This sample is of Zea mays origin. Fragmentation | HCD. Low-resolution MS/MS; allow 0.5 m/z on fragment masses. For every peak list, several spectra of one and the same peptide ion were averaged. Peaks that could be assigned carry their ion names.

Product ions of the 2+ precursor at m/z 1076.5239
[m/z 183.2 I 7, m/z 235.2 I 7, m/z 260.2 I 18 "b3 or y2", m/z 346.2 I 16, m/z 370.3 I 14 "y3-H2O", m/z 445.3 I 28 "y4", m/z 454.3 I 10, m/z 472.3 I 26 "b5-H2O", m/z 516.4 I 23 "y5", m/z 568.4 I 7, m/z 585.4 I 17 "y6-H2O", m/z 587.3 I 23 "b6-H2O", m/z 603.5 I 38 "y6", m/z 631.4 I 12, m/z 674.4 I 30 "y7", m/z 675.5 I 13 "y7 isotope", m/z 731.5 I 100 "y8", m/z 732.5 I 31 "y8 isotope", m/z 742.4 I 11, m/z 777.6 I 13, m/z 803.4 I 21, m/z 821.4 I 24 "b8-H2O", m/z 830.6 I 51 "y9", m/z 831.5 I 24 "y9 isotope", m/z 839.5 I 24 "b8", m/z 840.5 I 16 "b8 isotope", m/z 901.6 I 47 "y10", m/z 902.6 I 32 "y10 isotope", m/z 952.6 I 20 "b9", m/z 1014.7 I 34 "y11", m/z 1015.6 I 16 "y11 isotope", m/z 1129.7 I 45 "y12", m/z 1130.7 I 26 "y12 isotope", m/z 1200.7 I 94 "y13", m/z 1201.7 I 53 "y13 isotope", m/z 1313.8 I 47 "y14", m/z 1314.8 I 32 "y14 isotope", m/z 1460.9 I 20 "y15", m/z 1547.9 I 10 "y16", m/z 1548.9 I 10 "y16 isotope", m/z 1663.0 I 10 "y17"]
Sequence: SGDTEDSFIADLAVGASAGQIK
Match confidence: 99%
Alternatives: none
Elemental formula: C91H146N24O36 | Theoretical neutral mass: 2151.0332 Da | Cleavages seen: 14 of 21